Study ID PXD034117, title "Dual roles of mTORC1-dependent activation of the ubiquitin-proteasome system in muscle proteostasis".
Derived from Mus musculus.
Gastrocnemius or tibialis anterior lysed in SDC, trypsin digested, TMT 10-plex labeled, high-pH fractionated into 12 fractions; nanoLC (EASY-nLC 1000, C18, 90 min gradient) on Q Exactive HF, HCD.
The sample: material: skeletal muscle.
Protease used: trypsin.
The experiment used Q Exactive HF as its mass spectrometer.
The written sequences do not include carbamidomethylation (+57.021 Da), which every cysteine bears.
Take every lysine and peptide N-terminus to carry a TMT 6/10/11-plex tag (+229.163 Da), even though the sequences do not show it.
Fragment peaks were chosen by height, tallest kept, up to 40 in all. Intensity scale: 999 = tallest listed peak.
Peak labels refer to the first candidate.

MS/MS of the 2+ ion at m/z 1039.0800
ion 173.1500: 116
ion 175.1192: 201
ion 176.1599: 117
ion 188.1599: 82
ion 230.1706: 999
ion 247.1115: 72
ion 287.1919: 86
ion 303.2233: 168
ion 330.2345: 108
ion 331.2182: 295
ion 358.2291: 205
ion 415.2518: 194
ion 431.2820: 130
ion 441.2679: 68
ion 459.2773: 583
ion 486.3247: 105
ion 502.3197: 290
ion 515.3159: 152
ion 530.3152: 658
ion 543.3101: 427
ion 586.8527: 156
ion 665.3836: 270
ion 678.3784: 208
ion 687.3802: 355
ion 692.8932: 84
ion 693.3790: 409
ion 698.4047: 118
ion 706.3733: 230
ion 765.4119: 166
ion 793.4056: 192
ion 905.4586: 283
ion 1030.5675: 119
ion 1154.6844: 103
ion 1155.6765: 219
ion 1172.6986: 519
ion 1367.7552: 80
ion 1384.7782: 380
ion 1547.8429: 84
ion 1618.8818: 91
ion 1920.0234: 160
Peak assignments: 175.1192 (y1), 230.1706 (intact tag), 303.2233 (a1), 331.2182 (b1), 431.2820 (a2), 441.2679 (b2-H2O), 459.2773 (b2), 486.3247 (int(QK)), 502.3197 (a3), 530.3152 (b3), 586.8527 (y9^2+), 665.3836 (a4), 687.3802 (y7), 692.8932 (y11^2+), 693.3790 (b4), 698.4047 (int(PDQK)), 765.4119 (y12-H2O^2+), 905.4586 (b6), 1030.5675 (precursor-NH3^2+), 1154.6844 (y9-H2O), 1155.6765 (y9-NH3), 1172.6986 (y9), 1367.7552 (y11-NH3), 1384.7782 (y11), 1547.8429 (y12), 1618.8818 (y13)
First choice: TQAYPDQKPGTSGLR
Reliability: very high
Competing matches: none
Mods: only the fixed ones
Chemical formula: C85[13C]8H151N23[15N]2O28
Monoisotopic mass: 2076.1369 Da
Error: +4.1 ppm
Intensity explained: 75%
Bond coverage: 7 of 14
Protein: Phosphoglucomutase-1 (Pgm1, Q9D0F9)
Residues: 9-23
Taxon: Mus musculus
Precursor neutral mass: 2076.145 Da
Residues whose order the peaks leave open: P5-D6, Q7-K8, P9-L14